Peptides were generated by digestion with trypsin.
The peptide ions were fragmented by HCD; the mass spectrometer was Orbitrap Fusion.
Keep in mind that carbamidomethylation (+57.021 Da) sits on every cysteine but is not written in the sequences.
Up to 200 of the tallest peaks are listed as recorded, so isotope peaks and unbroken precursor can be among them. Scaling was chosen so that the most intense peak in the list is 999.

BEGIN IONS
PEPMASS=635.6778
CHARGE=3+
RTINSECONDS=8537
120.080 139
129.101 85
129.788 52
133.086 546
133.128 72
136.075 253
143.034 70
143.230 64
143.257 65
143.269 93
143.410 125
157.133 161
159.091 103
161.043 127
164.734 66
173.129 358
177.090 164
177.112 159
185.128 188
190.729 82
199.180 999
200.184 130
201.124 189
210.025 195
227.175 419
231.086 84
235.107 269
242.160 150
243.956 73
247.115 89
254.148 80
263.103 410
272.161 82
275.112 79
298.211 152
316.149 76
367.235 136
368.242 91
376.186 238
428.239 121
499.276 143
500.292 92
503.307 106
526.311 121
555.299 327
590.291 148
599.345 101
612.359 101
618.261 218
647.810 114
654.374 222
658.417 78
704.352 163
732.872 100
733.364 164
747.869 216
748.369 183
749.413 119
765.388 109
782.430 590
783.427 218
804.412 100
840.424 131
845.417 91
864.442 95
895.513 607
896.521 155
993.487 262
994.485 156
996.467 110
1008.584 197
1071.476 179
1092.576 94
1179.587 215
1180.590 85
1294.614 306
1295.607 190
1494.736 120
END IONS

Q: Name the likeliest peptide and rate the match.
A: LIALSIDSVEDHLAWSK[Label:13C(6)15N(2)]
Estimated confidence: 0.99

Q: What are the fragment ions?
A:
* 242.16 = y2+ +SK[Label:13C(6)15N(2)]
* 428.24 = y3+ +W
* 499.28 = y4+ +A
* 612.36 = y5+ +L
* 749.41 = y6+ +H
* 864.44 = y7+ +D
* 993.49 = y8+ +E
* 1179.59 = y10+ +SV
* 590.29 = y10++
* 1294.61 = y11+ +D
* 647.81 = y11++
* 704.35 = y12++ +I
* 1494.74 = y13+ +S
* 747.87 = y13++
* 804.41 = y14++ +L
* 227.18 = b2+ +LI
* 298.21 = b3+ +A
* 199.18 = a2+
* 254.15 = int ALS-H2O
* 272.16 = int ALS
* 316.15 = int SID
* 159.09 = W immonium
* 200.18 = a2+ isotope
* 748.37 = y13++ isotope
* 994.49 = y8+ isotope
* 1180.59 = y10+ isotope
* 1295.61 = y11+ isotope